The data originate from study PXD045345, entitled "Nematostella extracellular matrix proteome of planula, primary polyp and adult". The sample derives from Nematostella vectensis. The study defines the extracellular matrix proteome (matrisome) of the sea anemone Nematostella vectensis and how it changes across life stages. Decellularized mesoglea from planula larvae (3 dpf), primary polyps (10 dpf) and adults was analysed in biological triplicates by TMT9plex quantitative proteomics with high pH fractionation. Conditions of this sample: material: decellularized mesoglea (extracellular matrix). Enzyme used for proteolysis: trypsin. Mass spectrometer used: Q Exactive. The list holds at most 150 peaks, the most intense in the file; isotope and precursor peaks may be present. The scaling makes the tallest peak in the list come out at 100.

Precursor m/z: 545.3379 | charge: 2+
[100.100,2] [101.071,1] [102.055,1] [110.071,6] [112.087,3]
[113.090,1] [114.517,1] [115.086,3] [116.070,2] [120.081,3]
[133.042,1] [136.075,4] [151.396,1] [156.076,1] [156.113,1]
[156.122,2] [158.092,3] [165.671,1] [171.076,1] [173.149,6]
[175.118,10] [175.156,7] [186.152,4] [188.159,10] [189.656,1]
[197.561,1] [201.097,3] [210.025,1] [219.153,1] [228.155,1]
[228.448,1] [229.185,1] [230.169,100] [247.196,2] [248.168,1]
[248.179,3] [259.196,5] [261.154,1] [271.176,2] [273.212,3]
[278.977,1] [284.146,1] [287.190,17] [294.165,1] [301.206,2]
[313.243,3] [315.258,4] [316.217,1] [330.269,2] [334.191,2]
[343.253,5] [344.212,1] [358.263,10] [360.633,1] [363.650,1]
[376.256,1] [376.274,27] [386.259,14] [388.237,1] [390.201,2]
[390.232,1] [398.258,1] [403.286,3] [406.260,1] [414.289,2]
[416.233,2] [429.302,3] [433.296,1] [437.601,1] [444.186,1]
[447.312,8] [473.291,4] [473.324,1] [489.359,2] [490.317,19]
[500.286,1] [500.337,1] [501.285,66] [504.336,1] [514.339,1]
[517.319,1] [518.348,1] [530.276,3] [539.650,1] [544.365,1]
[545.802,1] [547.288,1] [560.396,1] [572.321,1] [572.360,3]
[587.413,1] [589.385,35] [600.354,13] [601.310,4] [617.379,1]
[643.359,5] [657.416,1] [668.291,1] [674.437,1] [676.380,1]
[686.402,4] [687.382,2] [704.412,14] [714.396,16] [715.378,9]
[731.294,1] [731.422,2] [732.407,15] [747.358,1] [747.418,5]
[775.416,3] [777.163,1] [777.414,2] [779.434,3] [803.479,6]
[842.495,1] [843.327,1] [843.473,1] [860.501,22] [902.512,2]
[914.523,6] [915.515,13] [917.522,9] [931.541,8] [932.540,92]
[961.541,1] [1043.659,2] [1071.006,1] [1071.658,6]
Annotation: 102.055: Imm-E | 230.169: cleaved tag | 358.263: y(1)-H2O | 376.274: y(1) | 429.302: y(2)-H2O | 447.312: y(2) | 473.291: a(3) | 500.337: y(3)-H2O | 501.285: b(3) | 518.348: y(3) | 572.321: b(4) | 572.360: y(4)-NH3 | 589.385: y(4) | 643.359: b(5) | 686.402: a(6) | 714.396: b(6)
Top hit: [+229.1629]-EAAAAAK[+229.1629] [60%] / none of these [40%]